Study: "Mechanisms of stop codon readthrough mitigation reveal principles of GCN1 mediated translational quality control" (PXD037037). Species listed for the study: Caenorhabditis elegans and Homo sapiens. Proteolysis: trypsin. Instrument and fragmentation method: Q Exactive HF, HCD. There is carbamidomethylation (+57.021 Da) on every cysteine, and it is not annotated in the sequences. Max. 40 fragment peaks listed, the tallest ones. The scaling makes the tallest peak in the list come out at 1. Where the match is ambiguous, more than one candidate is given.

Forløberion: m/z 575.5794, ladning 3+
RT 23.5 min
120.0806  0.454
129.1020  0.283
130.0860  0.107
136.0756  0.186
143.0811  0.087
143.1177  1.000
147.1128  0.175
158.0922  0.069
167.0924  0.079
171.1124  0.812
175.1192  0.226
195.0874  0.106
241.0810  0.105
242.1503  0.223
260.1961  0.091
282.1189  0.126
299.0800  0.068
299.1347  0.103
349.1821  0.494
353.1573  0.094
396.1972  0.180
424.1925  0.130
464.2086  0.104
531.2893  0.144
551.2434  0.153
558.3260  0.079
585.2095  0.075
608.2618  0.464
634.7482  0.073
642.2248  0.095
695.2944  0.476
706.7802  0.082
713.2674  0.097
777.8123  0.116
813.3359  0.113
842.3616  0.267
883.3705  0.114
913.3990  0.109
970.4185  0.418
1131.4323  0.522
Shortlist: not identified
Measured neutral mass: 1723.716 Da